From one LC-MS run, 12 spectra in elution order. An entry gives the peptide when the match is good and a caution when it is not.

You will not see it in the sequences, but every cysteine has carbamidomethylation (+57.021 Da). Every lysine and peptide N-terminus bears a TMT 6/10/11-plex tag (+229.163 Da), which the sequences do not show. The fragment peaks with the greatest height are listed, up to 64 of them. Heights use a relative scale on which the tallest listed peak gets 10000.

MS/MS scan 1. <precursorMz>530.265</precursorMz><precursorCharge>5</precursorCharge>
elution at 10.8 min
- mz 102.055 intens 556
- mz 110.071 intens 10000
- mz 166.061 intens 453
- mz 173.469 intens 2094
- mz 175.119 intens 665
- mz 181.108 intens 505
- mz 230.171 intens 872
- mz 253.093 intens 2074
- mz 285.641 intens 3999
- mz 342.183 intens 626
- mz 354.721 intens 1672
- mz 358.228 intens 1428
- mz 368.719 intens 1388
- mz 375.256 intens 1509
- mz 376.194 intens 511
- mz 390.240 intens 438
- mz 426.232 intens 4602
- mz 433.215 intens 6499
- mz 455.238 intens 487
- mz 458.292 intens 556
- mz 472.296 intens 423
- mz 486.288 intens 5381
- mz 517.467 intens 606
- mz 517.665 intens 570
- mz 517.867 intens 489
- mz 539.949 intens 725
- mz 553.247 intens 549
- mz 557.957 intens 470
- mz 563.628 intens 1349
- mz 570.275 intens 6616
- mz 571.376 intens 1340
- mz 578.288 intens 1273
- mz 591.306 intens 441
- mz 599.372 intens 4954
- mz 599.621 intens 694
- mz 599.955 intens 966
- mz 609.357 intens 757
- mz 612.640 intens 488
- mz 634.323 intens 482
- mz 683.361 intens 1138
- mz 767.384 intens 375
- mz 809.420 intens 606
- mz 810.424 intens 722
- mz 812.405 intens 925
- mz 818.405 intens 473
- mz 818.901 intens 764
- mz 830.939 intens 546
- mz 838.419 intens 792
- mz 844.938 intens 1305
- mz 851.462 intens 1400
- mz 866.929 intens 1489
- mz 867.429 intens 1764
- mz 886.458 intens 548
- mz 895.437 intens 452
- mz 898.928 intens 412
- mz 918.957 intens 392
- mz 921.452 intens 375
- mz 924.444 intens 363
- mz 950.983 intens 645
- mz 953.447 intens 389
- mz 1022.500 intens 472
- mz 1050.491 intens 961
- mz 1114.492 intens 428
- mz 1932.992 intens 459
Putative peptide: QQLHDPNSRPGASAM(+15.99)EIHGNSR (99%)
Mods: oxidation on M15
Molecular formula: C105[13C]4H176N37[15N]O37S
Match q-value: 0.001
Taxon: Chaetomium thermophilum
Assignments:
imm. E	102.055
imm. H	110.071
y(1)+	175.119
intact tag	230.171
internal HD	253.093
y(5)++	285.641
y(6)++	342.183
b(1)+	358.228
b(4)++	368.719
y(3)+	376.194
b(5)++	426.232
y(4)+	433.215
internal PNSR	455.238
a(2)+	458.292
b(2)+	486.288
parent-CH4SO^5	517.467
parent-CH4SO^5 M+1	517.665
parent-CH4SO^5 M+2	517.867
b(13)+++	539.949
y(5)-NH3+	553.247
b(14)+++	563.628
y(5)+	570.275
a(3)+	571.376
b(3)+	599.372
y(17)+++	599.621
y(17)+++ M+1	599.955
b(15)+++	612.640
y(6)+	683.361
b(13)++	809.420
y(7)+	812.405
b(14)++	844.938
b(5)+	851.462
y(17)-CH4SO++	866.929
y(17)-CH4SO++ M+1	867.429
y(8)-CH4SO+	895.437
y(17)++	898.928

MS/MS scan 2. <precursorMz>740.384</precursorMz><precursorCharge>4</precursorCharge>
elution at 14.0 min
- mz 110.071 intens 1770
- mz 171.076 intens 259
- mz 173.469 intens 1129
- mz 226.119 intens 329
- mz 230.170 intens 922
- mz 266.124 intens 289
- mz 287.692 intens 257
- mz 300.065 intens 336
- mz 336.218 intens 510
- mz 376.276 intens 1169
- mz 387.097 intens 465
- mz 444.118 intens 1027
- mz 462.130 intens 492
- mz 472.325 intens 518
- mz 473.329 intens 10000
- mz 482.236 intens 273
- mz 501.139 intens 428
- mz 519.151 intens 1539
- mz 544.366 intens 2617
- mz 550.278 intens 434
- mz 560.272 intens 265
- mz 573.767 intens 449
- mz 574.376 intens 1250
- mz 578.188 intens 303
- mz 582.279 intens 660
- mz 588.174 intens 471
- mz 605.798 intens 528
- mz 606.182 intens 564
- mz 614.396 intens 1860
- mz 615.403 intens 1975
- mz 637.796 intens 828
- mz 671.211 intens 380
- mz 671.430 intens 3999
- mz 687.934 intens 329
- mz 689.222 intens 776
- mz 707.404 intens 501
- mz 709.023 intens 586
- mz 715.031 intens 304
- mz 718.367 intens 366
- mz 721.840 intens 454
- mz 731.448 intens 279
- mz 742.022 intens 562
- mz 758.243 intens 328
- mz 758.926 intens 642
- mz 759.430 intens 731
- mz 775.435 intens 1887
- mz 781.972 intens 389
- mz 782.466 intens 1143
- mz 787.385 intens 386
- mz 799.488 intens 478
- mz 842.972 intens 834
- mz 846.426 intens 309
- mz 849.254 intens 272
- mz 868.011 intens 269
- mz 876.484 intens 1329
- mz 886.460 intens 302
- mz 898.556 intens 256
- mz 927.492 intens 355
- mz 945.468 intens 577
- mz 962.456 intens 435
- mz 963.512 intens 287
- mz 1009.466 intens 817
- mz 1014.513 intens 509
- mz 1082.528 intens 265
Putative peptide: QMGM(+15.99)TSQHQPAPQQQHVQPPTK (50%) / QM(+15.99)GMTSQHQPAPQQQHVQPPTK (40%)
The doubt is over which residue is modified.
Taxon: Chaetomium thermophilum
Assignments (best match):
imm. H	110.071
intact tag	230.170
y(3)++	287.692
y(4)++	336.218
y(1)+	376.276
internal PQQQ	482.236
b(8)++	573.767
y(3)+	574.376
b(9)++	637.796
y(4)+	671.430
internal PQQQHV	718.367
b(11)++	721.840
y(11)++	758.926
y(11)++ M+1	759.430
y(5)-NH3+	782.466
y(5)+	799.488
y(13)++	842.972
y(6)+	898.556
b(7)-CH4SO+	945.468
b(15)++	962.456
b(7)+	1009.466
b(8)-CH4SO+	1082.528

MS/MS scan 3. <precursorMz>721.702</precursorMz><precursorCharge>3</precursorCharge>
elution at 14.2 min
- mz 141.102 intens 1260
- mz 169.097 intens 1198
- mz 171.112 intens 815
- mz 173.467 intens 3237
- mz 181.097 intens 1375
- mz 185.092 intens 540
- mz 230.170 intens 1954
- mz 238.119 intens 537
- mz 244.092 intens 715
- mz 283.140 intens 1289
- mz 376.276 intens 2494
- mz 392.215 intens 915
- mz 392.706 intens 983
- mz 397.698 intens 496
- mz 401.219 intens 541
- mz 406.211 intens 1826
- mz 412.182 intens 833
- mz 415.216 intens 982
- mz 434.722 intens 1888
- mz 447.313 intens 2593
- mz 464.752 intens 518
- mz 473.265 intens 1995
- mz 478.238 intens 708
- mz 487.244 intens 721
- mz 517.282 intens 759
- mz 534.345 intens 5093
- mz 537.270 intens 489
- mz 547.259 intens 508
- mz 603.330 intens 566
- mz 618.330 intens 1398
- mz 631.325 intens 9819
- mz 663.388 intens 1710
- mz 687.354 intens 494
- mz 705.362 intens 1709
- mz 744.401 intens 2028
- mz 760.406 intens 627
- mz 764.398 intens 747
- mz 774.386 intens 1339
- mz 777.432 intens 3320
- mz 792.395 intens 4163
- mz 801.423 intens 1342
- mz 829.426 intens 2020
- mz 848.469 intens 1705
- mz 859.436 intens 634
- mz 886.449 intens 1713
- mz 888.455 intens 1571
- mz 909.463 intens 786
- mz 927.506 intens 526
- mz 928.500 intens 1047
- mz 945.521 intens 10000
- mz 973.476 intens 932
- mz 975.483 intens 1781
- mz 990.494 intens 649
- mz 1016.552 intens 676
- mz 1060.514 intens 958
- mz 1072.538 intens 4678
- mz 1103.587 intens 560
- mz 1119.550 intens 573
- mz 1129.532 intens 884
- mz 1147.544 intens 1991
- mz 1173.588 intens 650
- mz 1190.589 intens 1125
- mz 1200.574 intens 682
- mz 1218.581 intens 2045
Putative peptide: EGTNPTGSSSAPANESAK (99%)
Mods: only the fixed ones
Molecular formula: C83[13C]8H149N23[15N]2O35
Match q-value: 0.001
Taxon: Chaetomium thermophilum
Assignments:
internal AP-CO	141.102
internal AP	169.097
intact tag	230.170
internal NE	244.092
internal PAN	283.140
y(1)+	376.276
internal PANE	412.182
y(2)+	447.313
y(7)-NH3++	464.752
y(7)++	473.265
b(3)+	517.282
y(3)+	534.345
a(4)+	603.330
b(4)+	631.325
y(4)+	663.388
y(5)-NH3+	760.406
y(5)+	777.432
b(6)+	829.426
y(6)+	848.469
b(7)+	886.449
y(7)-H2O+	927.506
y(7)-NH3+	928.500
y(7)+	945.521
b(8)+	973.476
y(8)+	1016.552
b(9)+	1060.514
y(9)+	1103.587
a(10)+	1119.550
b(10)-H2O+	1129.532
b(10)+	1147.544
y(10)-NH3+	1173.588
a(11)+	1190.589
b(11)-H2O+	1200.574
b(11)+	1218.581

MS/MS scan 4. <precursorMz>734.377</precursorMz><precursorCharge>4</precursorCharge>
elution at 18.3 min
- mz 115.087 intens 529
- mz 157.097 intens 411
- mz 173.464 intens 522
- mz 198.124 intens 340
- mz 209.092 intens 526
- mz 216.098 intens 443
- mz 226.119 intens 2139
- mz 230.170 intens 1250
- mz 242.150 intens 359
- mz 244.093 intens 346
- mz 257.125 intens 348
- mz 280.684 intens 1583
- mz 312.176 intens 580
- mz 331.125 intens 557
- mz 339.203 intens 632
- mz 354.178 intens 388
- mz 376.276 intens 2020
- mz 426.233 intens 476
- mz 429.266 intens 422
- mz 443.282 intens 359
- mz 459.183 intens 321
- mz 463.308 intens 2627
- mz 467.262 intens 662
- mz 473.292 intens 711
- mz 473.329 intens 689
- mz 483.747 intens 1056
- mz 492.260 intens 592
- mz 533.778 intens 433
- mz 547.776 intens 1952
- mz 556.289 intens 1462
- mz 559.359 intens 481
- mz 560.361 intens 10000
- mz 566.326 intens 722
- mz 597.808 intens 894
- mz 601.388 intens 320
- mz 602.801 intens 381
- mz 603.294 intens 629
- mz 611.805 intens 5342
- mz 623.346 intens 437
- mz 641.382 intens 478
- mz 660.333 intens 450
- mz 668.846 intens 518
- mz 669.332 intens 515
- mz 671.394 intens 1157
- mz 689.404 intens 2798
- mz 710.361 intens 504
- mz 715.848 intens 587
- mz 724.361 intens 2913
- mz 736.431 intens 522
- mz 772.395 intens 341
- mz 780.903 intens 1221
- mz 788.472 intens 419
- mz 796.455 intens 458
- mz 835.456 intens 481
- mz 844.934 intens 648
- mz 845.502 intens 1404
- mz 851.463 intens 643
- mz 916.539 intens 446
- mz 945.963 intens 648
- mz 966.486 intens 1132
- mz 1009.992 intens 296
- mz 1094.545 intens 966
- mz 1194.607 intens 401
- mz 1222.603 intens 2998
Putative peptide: AQHGIDDQQPQIQSDQAGVEPSK (99%)
Mods: only the fixed ones
Molecular formula: C118[13C]8H202N34[15N]2O44
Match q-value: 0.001
Taxon: Chaetomium thermophilum
Assignments:
internal GV	157.097
internal QP-CO	198.124
internal QS	216.098
internal QP	226.119
intact tag	230.170
internal QI	242.150
internal DQ	244.093
internal QQ	257.125
y(3)++	280.684
b(4)++	312.176
internal QSD	331.125
internal PQI	339.203
internal QQP	354.178
y(1)+	376.276
b(6)++	426.233
b(2)+	429.266
internal QSDQ	459.183
y(2)+	463.308
internal QPQI	467.262
b(7)++	483.747
b(8)++	547.776
y(3)+	560.361
b(3)+	566.326
b(9)-H2O++	602.801
b(9)-NH3++	603.294
b(9)++	611.805
b(4)+	623.346
b(10)++	660.333
y(4)-H2O+	671.394
y(4)+	689.404
b(11)-NH3++	715.848
b(11)++	724.361
b(5)+	736.431
b(12)-NH3++	772.395
b(12)++	780.903
y(5)+	788.472
b(13)++	844.934
y(6)+	845.502
b(6)+	851.463
y(7)+	916.539
b(15)++	945.963
b(7)+	966.486
b(16)++	1009.992
b(8)+	1094.545
a(9)+	1194.607
b(9)+	1222.603

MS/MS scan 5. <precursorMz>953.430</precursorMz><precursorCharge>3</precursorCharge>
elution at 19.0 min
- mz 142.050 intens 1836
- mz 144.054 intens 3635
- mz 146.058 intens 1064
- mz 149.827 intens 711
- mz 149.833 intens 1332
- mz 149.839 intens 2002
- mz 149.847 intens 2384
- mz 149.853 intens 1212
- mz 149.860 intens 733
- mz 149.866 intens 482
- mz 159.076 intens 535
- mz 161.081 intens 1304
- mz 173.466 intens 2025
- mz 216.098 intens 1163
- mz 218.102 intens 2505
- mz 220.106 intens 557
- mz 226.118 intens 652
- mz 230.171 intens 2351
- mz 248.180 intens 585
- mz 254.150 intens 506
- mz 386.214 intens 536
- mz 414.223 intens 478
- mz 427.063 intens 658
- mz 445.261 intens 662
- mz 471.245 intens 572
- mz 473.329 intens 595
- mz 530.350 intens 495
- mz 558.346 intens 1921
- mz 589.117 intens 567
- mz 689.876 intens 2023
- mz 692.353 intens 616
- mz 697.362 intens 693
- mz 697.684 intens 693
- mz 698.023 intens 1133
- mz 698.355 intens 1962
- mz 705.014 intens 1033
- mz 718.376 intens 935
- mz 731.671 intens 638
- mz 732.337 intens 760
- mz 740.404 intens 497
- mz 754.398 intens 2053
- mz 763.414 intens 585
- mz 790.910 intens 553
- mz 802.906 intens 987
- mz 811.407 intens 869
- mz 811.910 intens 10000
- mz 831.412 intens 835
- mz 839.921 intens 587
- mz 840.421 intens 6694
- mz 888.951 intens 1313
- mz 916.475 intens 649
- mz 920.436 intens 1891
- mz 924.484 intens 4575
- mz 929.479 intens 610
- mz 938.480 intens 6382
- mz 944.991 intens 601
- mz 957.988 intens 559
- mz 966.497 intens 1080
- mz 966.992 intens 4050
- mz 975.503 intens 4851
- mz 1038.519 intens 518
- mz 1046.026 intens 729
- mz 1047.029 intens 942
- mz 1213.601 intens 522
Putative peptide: no reliable match

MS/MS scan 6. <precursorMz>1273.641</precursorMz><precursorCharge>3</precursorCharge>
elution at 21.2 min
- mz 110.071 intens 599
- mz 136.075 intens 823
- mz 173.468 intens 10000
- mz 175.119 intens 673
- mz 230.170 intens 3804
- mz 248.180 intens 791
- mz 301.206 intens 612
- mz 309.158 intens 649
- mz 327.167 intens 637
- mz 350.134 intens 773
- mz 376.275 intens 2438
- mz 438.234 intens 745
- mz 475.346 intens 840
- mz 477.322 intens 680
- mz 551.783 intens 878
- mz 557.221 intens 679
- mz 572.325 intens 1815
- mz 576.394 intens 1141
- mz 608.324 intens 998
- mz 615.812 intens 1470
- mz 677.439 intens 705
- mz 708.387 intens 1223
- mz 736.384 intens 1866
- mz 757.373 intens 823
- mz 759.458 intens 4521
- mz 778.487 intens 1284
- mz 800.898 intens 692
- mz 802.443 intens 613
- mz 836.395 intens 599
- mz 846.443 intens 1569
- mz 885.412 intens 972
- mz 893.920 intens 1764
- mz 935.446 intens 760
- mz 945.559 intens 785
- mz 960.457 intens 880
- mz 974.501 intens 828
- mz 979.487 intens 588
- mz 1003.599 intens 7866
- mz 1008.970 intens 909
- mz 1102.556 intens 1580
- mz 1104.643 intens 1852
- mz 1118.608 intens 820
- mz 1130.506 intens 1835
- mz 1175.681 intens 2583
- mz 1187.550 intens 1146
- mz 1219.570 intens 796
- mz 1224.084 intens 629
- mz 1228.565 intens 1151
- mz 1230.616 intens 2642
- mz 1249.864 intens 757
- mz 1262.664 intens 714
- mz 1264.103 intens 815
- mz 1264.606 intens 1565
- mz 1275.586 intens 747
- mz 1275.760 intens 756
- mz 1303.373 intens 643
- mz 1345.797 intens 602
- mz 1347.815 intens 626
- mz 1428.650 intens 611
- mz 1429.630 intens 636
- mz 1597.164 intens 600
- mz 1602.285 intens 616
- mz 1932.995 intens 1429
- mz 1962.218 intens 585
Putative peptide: AAAEHHQQQPGESADTGAEDLTAVATPGATTTVK (99%)
Mods: only the fixed ones
Molecular formula: C155[13C]8H262N44[15N]2O59
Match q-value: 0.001
Taxon: Chaetomium thermophilum
Assignments:
imm. H	110.071
intact tag	230.170
b(1)+	301.206
internal ATPG	327.167
y(1)+	376.275
y(2)+	475.346
b(8)++	551.783
internal PGESAD	557.221
b(4)+	572.325
y(3)+	576.394
b(9)++	615.812
y(4)+	677.439
b(12)++	757.373
y(5)+	778.487
b(6)+	846.443
b(15)-NH3++	885.412
b(15)++	893.920
b(16)-H2O++	935.446
b(7)+	974.501
y(8)+	1003.599
b(8)+	1102.556
y(9)+	1104.643
b(20)++	1130.506
y(10)+	1175.681
b(22)-H2O++	1228.565
b(9)+	1230.616
y(12)+	1345.797

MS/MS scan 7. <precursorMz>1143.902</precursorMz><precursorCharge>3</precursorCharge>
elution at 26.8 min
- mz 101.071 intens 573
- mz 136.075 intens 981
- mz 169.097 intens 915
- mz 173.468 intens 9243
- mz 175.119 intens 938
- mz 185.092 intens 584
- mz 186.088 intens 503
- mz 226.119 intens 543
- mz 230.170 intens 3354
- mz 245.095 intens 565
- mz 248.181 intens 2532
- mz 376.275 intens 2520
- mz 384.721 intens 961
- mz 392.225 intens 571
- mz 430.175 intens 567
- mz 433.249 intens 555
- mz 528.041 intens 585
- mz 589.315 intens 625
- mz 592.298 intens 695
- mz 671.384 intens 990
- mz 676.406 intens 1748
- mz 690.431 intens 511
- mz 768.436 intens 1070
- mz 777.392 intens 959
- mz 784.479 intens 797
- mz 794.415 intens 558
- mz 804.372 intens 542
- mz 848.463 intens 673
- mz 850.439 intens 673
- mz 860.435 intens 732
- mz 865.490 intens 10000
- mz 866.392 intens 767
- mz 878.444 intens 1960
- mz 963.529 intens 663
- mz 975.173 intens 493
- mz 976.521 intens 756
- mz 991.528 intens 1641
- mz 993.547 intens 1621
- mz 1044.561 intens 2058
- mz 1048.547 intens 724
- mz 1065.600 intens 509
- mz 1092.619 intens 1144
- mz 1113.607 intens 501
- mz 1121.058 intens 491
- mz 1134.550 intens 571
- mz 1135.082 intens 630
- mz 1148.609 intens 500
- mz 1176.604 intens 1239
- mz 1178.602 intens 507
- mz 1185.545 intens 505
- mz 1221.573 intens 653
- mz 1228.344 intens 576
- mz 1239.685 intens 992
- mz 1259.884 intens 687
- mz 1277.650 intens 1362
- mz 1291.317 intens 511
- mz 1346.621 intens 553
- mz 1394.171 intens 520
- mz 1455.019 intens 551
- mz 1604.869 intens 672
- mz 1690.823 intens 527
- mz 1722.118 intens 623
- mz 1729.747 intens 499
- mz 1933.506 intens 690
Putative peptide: SSGQTSTIGQTPMGQAPM(+15.99)GQFVQPPPSAGALR (75%) / SSGQTSTIGQTPM(+15.99)GQAPMGQFVQPPPSAGALR (10%)
The doubt is over which residue is modified.
Taxon: Chaetomium thermophilum
Assignments (best match):
imm. Q	101.071
y(1)+	175.119
intact tag	230.170
y(8)++	384.721
internal PM(+15.99)GQ	430.175
y(9)++	433.249
b(4)+	589.315
y(7)+	671.384
y(8)+	768.436
b(6)+	777.392
y(9)-NH3+	848.463
b(7)-H2O+	860.435
y(9)+	865.490
b(7)+	878.444
a(8)+	963.529
y(10)-NH3+	976.521
b(8)+	991.528
y(10)+	993.547
b(9)+	1048.547
y(11)+	1092.619
a(10)+	1148.609
b(10)+	1176.604
y(12)+	1239.685
b(11)+	1277.650
b(15)+	1690.823

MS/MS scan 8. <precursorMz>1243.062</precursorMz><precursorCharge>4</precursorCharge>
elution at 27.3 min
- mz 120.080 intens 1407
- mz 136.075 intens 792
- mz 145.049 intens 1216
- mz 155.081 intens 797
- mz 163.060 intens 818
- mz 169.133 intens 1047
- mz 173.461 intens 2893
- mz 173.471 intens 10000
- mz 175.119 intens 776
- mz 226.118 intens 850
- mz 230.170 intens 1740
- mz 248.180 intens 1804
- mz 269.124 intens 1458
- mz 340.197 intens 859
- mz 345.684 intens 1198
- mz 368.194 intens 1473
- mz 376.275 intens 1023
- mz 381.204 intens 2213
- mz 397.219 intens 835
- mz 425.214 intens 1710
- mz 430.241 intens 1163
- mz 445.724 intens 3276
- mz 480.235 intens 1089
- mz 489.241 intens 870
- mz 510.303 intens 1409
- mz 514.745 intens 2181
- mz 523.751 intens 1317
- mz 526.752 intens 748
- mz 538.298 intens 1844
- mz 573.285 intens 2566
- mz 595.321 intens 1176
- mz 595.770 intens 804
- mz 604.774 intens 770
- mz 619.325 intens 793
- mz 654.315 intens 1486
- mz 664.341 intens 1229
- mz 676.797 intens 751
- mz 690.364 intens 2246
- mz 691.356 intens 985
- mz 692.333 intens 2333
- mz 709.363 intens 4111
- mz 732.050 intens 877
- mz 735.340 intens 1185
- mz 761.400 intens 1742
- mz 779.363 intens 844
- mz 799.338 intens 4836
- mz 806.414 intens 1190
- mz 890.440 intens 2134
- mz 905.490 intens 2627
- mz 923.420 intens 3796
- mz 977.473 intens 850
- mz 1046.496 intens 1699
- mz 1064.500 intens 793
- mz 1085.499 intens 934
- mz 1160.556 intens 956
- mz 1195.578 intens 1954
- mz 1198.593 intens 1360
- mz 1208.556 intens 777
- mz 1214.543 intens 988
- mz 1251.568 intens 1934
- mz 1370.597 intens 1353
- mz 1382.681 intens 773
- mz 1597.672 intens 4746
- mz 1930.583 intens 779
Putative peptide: no peptide assigned

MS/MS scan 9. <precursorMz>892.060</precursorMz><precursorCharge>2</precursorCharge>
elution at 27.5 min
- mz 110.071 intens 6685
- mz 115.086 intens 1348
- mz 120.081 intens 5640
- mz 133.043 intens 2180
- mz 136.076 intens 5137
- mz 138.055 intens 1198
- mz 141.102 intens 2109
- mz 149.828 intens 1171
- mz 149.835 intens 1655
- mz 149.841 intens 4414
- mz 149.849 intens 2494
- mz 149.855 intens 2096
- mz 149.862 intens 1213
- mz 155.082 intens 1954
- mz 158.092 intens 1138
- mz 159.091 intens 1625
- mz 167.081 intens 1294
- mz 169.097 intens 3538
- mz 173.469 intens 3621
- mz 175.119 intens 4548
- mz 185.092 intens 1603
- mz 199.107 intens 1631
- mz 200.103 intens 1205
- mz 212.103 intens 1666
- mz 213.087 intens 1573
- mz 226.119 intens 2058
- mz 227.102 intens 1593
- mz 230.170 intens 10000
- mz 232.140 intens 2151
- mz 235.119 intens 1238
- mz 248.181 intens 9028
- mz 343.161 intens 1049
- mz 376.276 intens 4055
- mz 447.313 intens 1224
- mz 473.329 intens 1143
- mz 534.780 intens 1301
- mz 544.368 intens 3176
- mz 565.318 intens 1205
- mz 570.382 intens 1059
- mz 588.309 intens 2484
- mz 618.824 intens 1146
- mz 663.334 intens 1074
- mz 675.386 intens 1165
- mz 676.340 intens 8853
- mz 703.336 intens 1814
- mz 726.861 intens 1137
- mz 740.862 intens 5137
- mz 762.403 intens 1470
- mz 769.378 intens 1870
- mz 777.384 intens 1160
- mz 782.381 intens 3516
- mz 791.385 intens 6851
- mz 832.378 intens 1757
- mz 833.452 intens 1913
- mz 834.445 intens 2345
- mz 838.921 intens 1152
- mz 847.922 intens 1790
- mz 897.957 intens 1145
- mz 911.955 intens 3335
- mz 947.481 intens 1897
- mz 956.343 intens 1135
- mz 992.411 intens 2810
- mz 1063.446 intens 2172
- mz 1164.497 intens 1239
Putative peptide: no confident match

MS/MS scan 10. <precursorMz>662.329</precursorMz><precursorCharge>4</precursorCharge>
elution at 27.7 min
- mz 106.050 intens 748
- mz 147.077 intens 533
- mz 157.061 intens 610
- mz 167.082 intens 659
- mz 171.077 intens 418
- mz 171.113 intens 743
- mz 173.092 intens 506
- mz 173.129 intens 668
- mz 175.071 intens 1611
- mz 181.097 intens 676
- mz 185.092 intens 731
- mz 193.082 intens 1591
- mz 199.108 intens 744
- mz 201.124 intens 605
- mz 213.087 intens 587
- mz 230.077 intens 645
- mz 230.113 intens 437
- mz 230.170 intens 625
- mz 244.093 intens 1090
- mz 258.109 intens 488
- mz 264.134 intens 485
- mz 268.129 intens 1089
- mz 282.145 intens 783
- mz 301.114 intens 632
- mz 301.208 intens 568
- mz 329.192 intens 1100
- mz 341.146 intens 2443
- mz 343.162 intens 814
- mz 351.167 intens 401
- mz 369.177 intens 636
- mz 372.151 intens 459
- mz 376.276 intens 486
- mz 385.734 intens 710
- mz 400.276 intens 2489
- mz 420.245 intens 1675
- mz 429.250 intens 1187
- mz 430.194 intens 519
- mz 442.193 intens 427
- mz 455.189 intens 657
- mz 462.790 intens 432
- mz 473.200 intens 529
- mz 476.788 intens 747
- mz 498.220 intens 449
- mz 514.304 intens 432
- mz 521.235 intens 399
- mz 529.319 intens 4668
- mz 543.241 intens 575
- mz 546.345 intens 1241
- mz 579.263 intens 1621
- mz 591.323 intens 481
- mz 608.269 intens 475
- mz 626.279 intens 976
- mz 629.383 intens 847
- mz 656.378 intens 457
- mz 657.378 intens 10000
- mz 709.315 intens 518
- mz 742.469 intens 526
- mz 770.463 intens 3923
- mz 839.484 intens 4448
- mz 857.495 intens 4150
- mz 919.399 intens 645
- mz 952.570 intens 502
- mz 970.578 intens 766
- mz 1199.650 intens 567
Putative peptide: AVEQLSLGGDAATPSTPDQPTTSSS (99%)
Mods: only the fixed ones
Molecular formula: C107[13C]4H181N28[15N]O45
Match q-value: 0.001
Taxon: Chaetomium thermophilum
Assignments:
y(1)+	106.050
internal PS-H2O	167.082
internal LG	171.113
internal AT	173.092
internal LS-CO	173.129
y(2)-H2O+	175.071
internal TP-H2O	181.097
internal PS	185.092
y(2)+	193.082
internal TP	199.108
internal LS	201.124
internal PD	213.087
internal GGD	230.077
internal EQ-CO	230.113
intact tag	230.170
internal DQ	244.093
internal EQ	258.109
internal GGDA	301.114
b(1)+	301.208
internal PDQ	341.146
internal LGGD	343.162
b(2)+	400.276
internal TPDQ	442.193
internal PSTPD	498.220
b(3)+	529.319
y(6)+	579.263
internal PSTPDQ	626.279
a(4)+	629.383
b(4)+	657.378
a(5)+	742.469
b(5)+	770.463
b(6)-H2O+	839.484
b(6)+	857.495
y(9)+	919.399
b(7)-H2O+	952.570
b(7)+	970.578
b(10)+	1199.650

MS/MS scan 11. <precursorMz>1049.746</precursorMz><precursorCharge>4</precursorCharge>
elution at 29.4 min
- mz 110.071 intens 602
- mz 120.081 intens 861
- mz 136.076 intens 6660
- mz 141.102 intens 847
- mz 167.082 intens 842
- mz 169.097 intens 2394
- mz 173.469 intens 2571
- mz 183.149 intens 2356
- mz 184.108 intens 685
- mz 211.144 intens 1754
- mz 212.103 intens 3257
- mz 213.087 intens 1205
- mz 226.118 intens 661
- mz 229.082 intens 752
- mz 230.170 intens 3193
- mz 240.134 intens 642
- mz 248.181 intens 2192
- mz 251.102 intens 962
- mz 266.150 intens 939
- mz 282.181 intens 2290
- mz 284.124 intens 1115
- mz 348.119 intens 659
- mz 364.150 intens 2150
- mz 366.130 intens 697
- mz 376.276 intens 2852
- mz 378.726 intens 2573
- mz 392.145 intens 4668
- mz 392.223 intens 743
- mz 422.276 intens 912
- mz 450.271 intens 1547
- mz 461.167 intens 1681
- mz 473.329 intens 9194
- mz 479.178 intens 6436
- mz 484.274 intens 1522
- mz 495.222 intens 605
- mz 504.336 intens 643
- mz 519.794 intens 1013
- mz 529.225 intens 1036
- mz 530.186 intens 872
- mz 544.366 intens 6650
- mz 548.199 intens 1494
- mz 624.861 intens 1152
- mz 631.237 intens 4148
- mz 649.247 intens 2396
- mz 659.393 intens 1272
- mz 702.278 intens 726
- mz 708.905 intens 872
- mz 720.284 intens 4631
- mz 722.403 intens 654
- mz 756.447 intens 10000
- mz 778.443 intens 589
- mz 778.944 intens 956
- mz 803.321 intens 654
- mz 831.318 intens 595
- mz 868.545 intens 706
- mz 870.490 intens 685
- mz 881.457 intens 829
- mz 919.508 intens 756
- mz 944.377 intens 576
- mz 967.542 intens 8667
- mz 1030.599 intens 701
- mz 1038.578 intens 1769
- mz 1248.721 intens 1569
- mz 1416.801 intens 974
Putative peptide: unassigned

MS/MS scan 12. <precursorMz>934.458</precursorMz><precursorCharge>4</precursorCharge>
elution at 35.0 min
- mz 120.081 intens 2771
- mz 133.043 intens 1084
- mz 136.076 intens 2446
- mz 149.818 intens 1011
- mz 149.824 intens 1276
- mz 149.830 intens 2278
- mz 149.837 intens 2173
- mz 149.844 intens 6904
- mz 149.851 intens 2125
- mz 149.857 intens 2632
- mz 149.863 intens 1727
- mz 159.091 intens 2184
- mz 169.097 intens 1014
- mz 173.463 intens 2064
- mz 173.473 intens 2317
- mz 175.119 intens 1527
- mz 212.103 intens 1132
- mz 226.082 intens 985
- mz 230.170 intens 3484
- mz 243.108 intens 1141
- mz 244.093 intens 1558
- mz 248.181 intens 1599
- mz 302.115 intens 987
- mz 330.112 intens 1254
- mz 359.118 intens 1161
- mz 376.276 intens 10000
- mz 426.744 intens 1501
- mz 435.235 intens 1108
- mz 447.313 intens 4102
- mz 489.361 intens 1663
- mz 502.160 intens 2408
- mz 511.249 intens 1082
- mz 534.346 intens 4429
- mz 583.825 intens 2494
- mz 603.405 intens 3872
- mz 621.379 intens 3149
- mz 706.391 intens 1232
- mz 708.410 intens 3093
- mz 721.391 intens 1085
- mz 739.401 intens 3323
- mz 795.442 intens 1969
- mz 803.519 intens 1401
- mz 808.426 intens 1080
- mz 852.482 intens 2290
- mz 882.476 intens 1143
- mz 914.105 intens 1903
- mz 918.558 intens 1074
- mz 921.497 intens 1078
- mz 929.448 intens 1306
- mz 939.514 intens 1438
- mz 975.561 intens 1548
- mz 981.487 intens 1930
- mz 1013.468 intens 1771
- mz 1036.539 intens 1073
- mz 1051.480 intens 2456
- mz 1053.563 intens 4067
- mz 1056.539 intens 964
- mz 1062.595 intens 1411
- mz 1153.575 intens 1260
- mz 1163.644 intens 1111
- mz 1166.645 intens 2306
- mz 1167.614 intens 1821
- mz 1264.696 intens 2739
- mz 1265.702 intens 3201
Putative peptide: unidentified

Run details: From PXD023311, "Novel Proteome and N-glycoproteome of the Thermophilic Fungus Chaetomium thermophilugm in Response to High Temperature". Organism: Thermochaetoides thermophila. Sample details: strain: CGMCC 3.17990; material: mycelium; medium: CCM medium; time: 3 days growth; temperature: 30, 50 and 55 °C mixed in one TMT set; fraction: 2. Digest: trypsin. Instrument: Q Exactive Plus (fragmentation by HCD).